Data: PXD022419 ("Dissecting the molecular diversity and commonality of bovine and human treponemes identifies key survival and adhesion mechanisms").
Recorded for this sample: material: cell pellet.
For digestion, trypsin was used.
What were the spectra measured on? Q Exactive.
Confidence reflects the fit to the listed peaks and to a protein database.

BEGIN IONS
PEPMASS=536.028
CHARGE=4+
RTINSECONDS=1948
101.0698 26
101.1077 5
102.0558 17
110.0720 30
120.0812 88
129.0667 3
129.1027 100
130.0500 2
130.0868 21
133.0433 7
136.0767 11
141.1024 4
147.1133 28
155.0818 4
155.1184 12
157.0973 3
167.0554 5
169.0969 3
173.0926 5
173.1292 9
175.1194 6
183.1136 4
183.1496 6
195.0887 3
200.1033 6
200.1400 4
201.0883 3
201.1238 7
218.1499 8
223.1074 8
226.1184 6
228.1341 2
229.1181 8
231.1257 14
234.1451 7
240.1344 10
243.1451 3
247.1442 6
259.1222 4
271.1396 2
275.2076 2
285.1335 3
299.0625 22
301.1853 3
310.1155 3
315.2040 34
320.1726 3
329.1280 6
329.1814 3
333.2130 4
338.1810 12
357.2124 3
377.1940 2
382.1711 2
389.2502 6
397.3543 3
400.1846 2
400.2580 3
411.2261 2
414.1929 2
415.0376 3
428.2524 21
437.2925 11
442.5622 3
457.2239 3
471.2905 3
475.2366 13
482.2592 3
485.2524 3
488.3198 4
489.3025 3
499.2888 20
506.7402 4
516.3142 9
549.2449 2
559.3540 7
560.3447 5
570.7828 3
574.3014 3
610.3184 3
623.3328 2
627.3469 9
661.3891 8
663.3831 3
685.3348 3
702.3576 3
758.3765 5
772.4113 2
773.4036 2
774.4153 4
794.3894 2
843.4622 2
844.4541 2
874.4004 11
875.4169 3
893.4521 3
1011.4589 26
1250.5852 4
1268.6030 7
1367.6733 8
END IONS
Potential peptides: {"KVEAAQFVEKHGDQVC(cam)PAK": "firm"}
Modified residues: carbamidomethylation on C16
Calculated monoisotopic mass: 2140.0735 Da
Share of listed intensity explained: 68%
Bond coverage: 14 of 18
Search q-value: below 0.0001
From protein: Alkyl hydroperoxide reductase C (ahpC, A0A0B7GXQ1)
Protein positions: 154-172
Measured neutral mass: 2140.083 Da
Order not fixed by the main ion series: K1-E3, E9-K10, G12-D13
Explained peaks:
- immonium Q, 101.07
- a1, 101.11
- immonium E, 102.06
- immonium H, 110.07
- immonium F, 120.08
- y1-H2O, 129.10
- y1-NH3, 130.09
- immonium C(cam), 133.04
- PA-CO internal, 141.10
- y1, 147.11
- PA internal, 169.10
- EA-CO internal, 173.09
- HG internal, 195.09
- AQ internal, 200.10
- y2-H2O, 200.14
- EA internal, 201.09
- y2-NH3, 201.12
- y2, 218.15
- QV internal, 228.13
- VE internal, 229.12
- FV internal, 247.14
- AAQ internal, 271.14
- HGD internal, 310.12
- y3, 315.20
- C(cam)PA internal, 329.13
- b3, 357.21
- y7-H2O^2+, 400.18
- a4, 400.26
- b4-NH3, 411.23
- b4, 428.25
- y4-H2O, 457.22
- a5, 471.29
- y4, 475.24
- b5-NH3, 482.26
- b5, 499.29
- y5, 574.30
- b6-NH3, 610.32
- b6, 627.35
- y6-NH3, 685.33
- y6, 702.36
- b7, 774.42
- y8, 874.40
- y9, 1011.46
- y11-H2O, 1250.59
- y11, 1268.60
- y12, 1367.67